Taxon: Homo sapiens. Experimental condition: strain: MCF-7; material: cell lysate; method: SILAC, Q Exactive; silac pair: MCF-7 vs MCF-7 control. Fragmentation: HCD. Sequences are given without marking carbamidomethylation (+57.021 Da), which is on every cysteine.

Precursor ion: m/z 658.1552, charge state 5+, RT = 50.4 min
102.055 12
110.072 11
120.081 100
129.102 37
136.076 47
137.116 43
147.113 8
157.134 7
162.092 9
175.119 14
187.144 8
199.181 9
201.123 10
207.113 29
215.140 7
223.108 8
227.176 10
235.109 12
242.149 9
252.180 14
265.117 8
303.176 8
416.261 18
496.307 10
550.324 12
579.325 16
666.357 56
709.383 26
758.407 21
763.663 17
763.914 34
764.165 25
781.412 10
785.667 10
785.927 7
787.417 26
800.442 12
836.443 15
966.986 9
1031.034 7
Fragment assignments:
imm E 102.055
imm F 120.081
imm Y 136.076
y1 175.119
LS internal 201.123
a2 207.113
b2 235.109
LQ internal 242.149
y2 303.176
y3 416.261
y4 579.325
y5 666.357
y12 2+ 763.914
b21 3+ 787.417
b22 3+ 836.443
y16 2+ 966.986
y17 2+ 1031.034
ID: FSPANKKLNPKKYEGGRELSDFISYLQR isolated at M+1
Estimated confidence: 85%
Mods: none | Chemical formula: C149H233N41O43 | Bond coverage: 11 of 27 | Source protein: Protein disulfide-isomerase A3 (PDIA3, P30101) | Protein's organism: Homo sapiens | Neutral mass: 3285.740 Da (M+1 peak)